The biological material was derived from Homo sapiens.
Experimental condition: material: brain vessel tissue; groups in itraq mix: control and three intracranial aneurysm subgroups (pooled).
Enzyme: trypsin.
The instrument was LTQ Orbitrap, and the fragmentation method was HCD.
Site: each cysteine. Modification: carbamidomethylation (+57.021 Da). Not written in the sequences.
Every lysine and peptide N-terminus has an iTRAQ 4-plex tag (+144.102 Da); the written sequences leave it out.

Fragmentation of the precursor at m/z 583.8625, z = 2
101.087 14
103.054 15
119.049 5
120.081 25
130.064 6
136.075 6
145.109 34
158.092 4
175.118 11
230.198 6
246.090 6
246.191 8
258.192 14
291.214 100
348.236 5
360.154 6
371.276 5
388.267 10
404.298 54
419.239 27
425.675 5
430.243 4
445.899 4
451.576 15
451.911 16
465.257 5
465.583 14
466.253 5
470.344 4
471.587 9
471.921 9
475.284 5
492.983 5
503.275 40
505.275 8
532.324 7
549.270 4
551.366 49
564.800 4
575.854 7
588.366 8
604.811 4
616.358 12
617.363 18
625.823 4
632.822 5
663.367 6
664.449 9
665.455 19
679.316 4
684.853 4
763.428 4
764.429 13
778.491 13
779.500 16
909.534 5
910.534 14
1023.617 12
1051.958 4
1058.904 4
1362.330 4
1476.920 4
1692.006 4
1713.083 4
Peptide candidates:
#1 LMNIFLK: 99%
Modifications: only the fixed ones | Molecular formula: C50[13C]6H95N11[15N]2O11S | Theoretical neutral mass: 1165.7137 Da | Intensity explained: 49% | Backbone bonds with an ion: 6 of 6 | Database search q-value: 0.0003 | Organism: Homo sapiens | Observed mass: 1165.710 Da
Fragment assignments:
101.087 14 ?
103.054 15 ?
119.049 5 ?
120.081 25 imm F
130.064 6 ?
136.075 6 ?
145.109 34 tag ion
158.092 4 ?
175.118 11 ?
230.198 6 a(1)
246.090 6 internal-MN
246.191 8 ?
258.192 14 b(1)
291.214 100 y(1)
348.236 5 ?
360.154 6 ?
371.276 5 ?
388.267 10 ?
404.298 54 y(2)
419.239 27 ?
425.675 5 ?
430.243 4 ?
445.899 4 ?
451.576 15 ?
451.911 16 ?
465.257 5 ?
465.583 14 ?
466.253 5 ?
470.344 4 ?
471.587 9 ?
471.921 9 ?
475.284 5 a(3)
492.983 5 ?
503.275 40 b(3)
505.275 8 ?
532.324 7 ?
549.270 4 ?
551.366 49 y(3)
564.800 4 ?
575.854 7 ?
588.366 8 a(4)
604.811 4 ?
616.358 12 b(4)
617.363 18 ?
625.823 4 ?
632.822 5 ?
663.367 6 ?
664.449 9 y(4)
665.455 19 ?
679.316 4 ?
684.853 4 ?
763.428 4 b(5)
764.429 13 ?
778.491 13 y(5)
779.500 16 ?
909.534 5 y(6)
910.534 14 ?
1023.617 12 ?
1051.958 4 ?
1058.904 4 ?
1362.330 4 ?
1476.920 4 ?
1692.006 4 ?
1713.083 4 ?